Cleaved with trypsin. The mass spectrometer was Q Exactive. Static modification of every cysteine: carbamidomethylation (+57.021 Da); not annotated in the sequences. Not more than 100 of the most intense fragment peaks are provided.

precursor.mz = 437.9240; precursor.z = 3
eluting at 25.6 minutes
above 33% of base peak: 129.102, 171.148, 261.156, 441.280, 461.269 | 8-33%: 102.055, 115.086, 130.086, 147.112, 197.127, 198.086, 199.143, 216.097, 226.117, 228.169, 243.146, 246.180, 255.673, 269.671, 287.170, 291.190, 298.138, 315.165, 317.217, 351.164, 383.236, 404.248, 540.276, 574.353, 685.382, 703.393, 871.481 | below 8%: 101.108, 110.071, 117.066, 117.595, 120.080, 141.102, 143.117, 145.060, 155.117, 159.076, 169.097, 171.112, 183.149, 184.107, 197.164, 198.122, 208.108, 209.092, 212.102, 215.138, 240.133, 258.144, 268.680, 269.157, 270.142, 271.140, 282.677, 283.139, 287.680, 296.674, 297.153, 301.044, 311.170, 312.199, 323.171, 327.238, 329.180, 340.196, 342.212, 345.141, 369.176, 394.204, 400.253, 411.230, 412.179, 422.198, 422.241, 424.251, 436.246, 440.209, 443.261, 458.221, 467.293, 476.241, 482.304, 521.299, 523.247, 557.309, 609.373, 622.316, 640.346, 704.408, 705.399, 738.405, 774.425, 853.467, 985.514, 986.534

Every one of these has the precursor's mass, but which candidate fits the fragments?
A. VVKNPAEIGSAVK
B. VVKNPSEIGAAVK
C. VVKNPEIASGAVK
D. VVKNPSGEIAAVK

Candidate A. Ion matches (b and y): 18 for A, 12 for B, 13 for C and 12 for D.

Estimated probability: 99%
What each peak is: 147.11: y1, 246.18: y2, 317.22: y3, 404.25: y4, 461.27: y5, 574.35: y6, 287.68: y6^2, 703.39: y7, 774.43: y8, 871.48: y9, 436.25: y9^2, 329.18: y10^3, 557.31: y11^2, 199.14: b2, 327.24: b3, 441.28: b4, 269.67: b5^2, 609.37: b6, 738.41: b7, 129.10: y1-H2O, 130.09: y1-NH3, 228.17: y2-H2O, 443.26: y5-H2O, 685.38: y7-H2O, 853.47: y9-H2O, 155.12: b3-H2O^2, 424.25: b4-NH3, 521.30: b5-NH3, 261.16: b5-NH3^2, 296.67: b6-NH3^2, 171.15: a2, 117.07: int. GS-CO, 141.10: int. PA-CO, 143.12: int. IG-CO, 145.06: int. GS, 159.08: int. SA, 169.10: int. PA, 171.11: int. IG, 184.11: int. NP-CO, 198.09: int. GSA-H2O, 212.10: int. NP, 216.10: int. GSA, 240.13: int. IGS-H2O, 243.15: int. KN, 258.14: int. IGS, 283.14: int. NPA, 298.14: int. PAE, 315.17: int. GSAV, 340.20: int. KNP, 342.21: int. VKN, 411.23: int. KNPA, 412.18: int. NPAE, 101.11: immonium K, 102.06: immonium E